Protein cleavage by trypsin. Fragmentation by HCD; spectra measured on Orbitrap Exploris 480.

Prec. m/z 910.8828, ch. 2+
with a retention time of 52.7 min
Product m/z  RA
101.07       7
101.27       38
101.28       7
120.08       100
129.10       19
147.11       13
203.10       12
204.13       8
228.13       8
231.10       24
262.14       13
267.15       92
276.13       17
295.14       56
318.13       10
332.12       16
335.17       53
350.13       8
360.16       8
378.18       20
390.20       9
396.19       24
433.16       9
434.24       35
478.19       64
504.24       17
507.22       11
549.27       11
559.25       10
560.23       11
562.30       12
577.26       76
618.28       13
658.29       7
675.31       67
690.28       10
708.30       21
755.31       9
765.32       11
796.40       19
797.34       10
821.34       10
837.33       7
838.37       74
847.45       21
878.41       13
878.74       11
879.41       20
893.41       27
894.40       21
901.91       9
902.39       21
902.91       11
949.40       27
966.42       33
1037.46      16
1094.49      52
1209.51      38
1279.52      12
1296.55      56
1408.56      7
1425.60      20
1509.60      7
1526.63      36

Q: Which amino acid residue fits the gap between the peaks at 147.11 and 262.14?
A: The residue mass of aspartate (D) is 115.03, which matches the gap of 115.03.

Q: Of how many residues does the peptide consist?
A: 16 residues.

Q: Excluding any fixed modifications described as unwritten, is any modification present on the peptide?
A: The answer is no.

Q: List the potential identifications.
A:
1. FFTESDGAQYGNNQDK, probability 90%

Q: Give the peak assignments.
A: y1 147.11, y2 262.14, y3 390.20, y4 504.24, y5 618.28, y6 675.31, y7 838.37, y8 966.42, y9 1037.46, y10 1094.49, y11 1209.51, y12 1296.55, y13 1425.60, y14 1526.63, b2 295.14, b3 396.19, y1-H2O 129.10, y6-NH3 658.29, y7-NH3 821.34, y8-NH3 949.40, y12-NH3 1279.52, y13-NH3 1408.56, y14-NH3 1509.60, y14-NH3++ 755.31, b3-H2O 378.18, b4-H2O 507.22, b8-H2O 837.33, a2 267.15, internal TE-CO 203.10, internal TE 231.10, internal TES 318.13, internal TESD 433.16, Q immonium 101.07, F immonium 120.08